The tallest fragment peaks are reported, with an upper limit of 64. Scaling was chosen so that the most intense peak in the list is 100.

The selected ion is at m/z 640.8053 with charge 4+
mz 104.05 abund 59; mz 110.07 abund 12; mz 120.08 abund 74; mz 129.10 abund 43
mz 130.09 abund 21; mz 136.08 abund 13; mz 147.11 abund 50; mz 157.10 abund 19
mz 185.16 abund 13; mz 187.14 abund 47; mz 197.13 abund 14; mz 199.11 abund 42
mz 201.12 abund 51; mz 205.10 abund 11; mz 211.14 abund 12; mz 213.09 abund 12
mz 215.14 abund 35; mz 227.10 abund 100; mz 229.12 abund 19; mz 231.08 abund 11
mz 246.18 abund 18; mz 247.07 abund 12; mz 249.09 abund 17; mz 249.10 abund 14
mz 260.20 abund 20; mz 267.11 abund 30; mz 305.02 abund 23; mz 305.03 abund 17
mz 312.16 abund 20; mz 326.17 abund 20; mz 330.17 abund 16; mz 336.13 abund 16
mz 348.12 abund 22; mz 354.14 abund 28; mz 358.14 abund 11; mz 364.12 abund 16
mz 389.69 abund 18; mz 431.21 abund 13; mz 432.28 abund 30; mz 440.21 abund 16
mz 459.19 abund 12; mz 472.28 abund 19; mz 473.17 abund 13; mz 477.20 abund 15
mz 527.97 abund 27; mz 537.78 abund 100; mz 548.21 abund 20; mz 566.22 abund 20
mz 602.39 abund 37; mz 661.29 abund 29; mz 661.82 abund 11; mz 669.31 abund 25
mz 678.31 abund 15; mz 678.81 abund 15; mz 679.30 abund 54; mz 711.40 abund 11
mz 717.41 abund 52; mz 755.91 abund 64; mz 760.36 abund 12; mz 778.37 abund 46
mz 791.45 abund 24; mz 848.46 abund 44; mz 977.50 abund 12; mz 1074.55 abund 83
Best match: EHSPDLVTM(+15.99)DITMPEMDGITALK
Posterior probability: 0.65
Other possibilities: EHSPDLVTMDITM(+15.99)PEMDGITALK, probability 0.35
Localization is not certain.
Protein: Chemotaxis protein CheY (cheY, P24072)
Protein positions: 45-67
Taxon: Bacillus subtilis
Precursor neutral mass: 2559.192 Da
Assigned peaks, assuming the first: 104.05 [Imm-M], 110.07 [Imm-H], 129.10 [y1-H2O], 130.09 [y1-NH3], 147.11 [y1], 187.14 [int(IT-CO)], 197.13 [int(IT-H2O)], 199.11 [int(PE-CO)], 201.12 [int(VT)], 213.09 [int(PD)], 215.14 [int(IT)], 227.10 [int(PE)], 229.12 [int(DL)], 231.08 [int(TM(+15.99)-H2O)], 247.07 [int(MD)], 249.09 [int(TM(+15.99))], 249.10 [b2-H2O], 260.20 [y2], 267.11 [b2], 312.16 [int(DIT-H2O)], 326.17 [int(PDL)], 330.17 [int(DIT)], 336.13 [b3-H2O], 354.14 [b3], 358.14 [int(MPE)], 364.12 [int(TM(+15.99)D)], 389.69 [b7++], 431.21 [b8-H2O++], 432.28 [y4], 440.21 [b8++], 459.19 [int(TMPE)], 473.17 [int(PEMD)], 477.20 [int(TM(+15.99)DI)], 537.78 [y10++], 548.21 [b5-H2O], 566.22 [b5], 602.39 [y6], 661.29 [b6-H2O], 669.31 [b12-H2O++], 678.31 [b12++], 678.81 [b12++ 13C], 679.30 [b6], 717.41 [y7], 760.36 [b7-H2O], 778.37 [b7], 848.46 [y8], 977.50 [y9], 1074.55 [y10]

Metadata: The biological material was derived from Bacillus subtilis subsp. subtilis str. 168. Recorded for this sample: strain: 168; material: cell debris (insoluble fraction); treatment: in-cell crosslinking with DSSO; fraction: SCX 3, SEC 7. Digestion was done with trypsin. Instrument | Q Exactive HF.